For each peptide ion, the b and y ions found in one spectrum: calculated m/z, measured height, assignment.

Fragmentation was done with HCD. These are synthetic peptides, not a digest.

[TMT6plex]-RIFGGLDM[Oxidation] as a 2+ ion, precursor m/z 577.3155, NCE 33
[166.0532, 9] <y1>; [281.0802, 10] <y2>; [352.2263, 1] <b4++>; [380.7370, 3] <b5++>; [386.2713, 3] <b1>; [437.2790, 5] <b6++>; [494.7925, 100] <b7++>; [760.4667, 2] <b5>; [873.5508, 3] <b6>; [988.5778, 4] <b7>

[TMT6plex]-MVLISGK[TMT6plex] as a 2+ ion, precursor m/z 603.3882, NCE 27
[361.2107, 86] <b1>; [376.2757, 8] <y1>; [433.2972, 33] <y2>; [460.2791, 87] <b2>; [520.3292, 100] <y3>; [573.3632, 86] <b3>; [633.4133, 74] <y4>; [686.4473, 57] <b4>; [746.4974, 63] <y5>; [773.4792, 20] <b5>
[830.5007, 5] <b6>; [845.5658, 43] <y6>

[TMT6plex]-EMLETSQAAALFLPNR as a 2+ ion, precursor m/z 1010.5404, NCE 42
[175.1190, 32] <y1>; [289.1619, 3] <y2>; [359.2128, 100] <b1>; [386.2146, 32] <y3>; [490.2533, 53] <b2>; [499.2987, 10] <y4>; [603.3373, 32] <b3>; [646.3671, 7] <y5>; [732.3799, 43] <b4>; [759.4512, 6] <y6>
[830.4883, 7] <y7>; [833.4276, 17] <b5>; [901.5254, 7] <y8>; [920.4597, 10] <b6>; [972.5625, 5] <y9>; [1048.5182, 8] <b7>; [1100.6211, 6] <y10>; [1119.5553, 9] <b8>; [1187.6531, 7] <y11>; [1190.5924, 7] <b9>
[1261.6295, 6] <b10>; [1288.7008, 6] <y12>; [1374.7136, 3] <b11>; [1530.8275, 3] <y14>; [1661.8679, 4] <y15>

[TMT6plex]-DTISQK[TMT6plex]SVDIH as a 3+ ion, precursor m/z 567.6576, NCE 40
[156.0768, 100] <y1>; [269.1608, 16] <y2>; [345.1971, 10] <b1>; [384.1878, 3] <y3>; [446.2448, 13] <b2>; [559.3289, 9] <b3>; [566.3423, 12] <b6++>; [609.8583, 12] <b7++>; [628.3640, 2] <y9++>; [646.3609, 4] <b4>
[659.3926, 10] <b8++>; [716.9060, 80] <b9++>; [773.4481, 3] <b10++>; [774.4195, 4] <b5>

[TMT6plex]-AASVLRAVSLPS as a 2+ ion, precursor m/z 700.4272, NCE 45
[203.1026, 100] <y2>; [301.2073, 40] <b1>; [316.1867, 3] <y3>; [372.2444, 23] <b2>; [403.2187, 2] <y4>; [414.2687, 37] <b6++>; [449.7872, 10] <b7++>; [459.2765, 53] <b3>; [499.3214, 9] <b8++>; [542.8375, 15] <b9++>
[558.3448, 99] <b4>; [599.3795, 5] <b10++>; [647.9059, 1] <b11++>; [671.4290, 36] <b5>; [729.4254, 3] <y7>; [827.5300, 4] <b6>; [842.5094, 4] <y8>; [898.5671, 3] <b7>; [941.5778, 3] <y9>; [997.6356, 2] <b8>
[1028.6099, 4] <y10>; [1084.6676, 5] <b9>; [1099.6470, 8] <y11>

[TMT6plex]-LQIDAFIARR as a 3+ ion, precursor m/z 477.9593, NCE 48
[175.1190, 100] <y1>; [201.6322, 2] <y3++>; [258.1743, 5] <y4++>; [331.2201, 2] <y2>; [331.7085, 6] <y5++>; [343.2543, 68] <b1>; [367.2270, 18] <y6++>; [402.2572, 8] <y3>; [471.3128, 71] <b2>; [481.2825, 3] <y8++>
[515.3412, 4] <y4>; [584.3969, 7] <b3>; [662.4097, 2] <y5>; [699.4238, 31] <b4>; [733.4468, 2] <y6>; [770.4610, 5] <b5>; [917.5294, 1] <b6>

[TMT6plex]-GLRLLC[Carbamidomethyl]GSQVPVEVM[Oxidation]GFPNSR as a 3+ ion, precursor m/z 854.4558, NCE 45
[175.1190, 35] <y1>; [262.1510, 11] <y2>; [278.6920, 14] <b3++>; [287.1917, 10] <b1>; [335.2341, 3] <b4++>; [376.1939, 4] <y3>; [391.7761, 4] <b5++>; [400.2757, 12] <b2>; [471.7914, 7] <b6++>; [473.2467, 46] <y4>
[500.3022, 9] <b7++>; [543.8182, 31] <b8++>; [556.3768, 12] <b3>; [607.8475, 100] <b9++>; [620.3151, 9] <y5>; [657.3817, 29] <b10++>; [669.4609, 3] <b4>; [677.3365, 44] <y6>; [705.9081, 5] <b11++>; [755.4423, 6] <b12++>
[819.9636, 6] <b13++>; [824.3719, 2] <y7>; [942.5756, 2] <b6>; [999.5971, 7] <b7>; [1086.6292, 34] <b8>; [1214.6877, 31] <b9>; [1313.7561, 8] <b10>